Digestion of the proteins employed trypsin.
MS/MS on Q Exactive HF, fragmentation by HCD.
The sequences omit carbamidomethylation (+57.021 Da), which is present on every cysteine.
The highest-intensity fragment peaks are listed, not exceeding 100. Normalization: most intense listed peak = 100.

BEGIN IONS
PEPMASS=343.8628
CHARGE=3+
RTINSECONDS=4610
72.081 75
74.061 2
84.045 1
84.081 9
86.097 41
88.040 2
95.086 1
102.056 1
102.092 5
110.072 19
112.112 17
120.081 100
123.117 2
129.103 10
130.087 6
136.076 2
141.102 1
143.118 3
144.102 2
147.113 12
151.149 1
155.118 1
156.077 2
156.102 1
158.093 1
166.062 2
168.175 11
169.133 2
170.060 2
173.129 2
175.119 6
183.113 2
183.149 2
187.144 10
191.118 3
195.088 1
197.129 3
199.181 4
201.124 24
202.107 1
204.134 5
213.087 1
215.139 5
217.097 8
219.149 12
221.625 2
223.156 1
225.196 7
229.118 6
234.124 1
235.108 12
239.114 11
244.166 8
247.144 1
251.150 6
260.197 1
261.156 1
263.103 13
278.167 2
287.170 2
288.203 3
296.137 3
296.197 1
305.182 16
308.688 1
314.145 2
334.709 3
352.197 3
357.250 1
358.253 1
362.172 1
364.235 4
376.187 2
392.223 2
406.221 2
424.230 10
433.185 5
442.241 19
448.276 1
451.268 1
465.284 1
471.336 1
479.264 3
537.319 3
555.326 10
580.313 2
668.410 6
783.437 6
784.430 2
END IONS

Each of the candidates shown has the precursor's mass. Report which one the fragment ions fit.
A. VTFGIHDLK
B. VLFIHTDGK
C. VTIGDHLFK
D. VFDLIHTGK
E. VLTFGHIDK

VFDLIHTGK, listed as D. b and y ions matched to peaks: 5 for A, 4 for B, 5 for C, 14 for D and 3 for E.

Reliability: 0.99
Annotation:
  147.113 y1
  74.061 y1++
  204.134 y2
  305.182 y3
  442.241 y4
  221.625 y4++
  555.326 y5
  278.167 y5++
  668.410 y6
  334.709 y6++
  783.437 y7
  392.223 y7++
  247.144 b2
  362.172 b3
  129.103 y1-H2O
  130.087 y1-NH3
  287.170 y3-H2O
  424.230 y4-H2O
  537.319 y5-H2O
  219.149 a2
  201.124 int DL-CO
  223.156 int IH-CO
  229.118 int DL
  235.108 int FD-CO
  239.114 int HT
  251.150 int IH
  263.103 int FD
  296.137 int HTG
  352.197 int IHT
  364.235 int LIH
  376.187 int FDL
  465.284 int LIHT
  479.264 int DLIH
  72.081 Imm-V
  84.081 Imm-K-NH3
  86.097 Imm-L/I
  88.040 Imm-D
  110.072 Imm-H
  120.081 Imm-F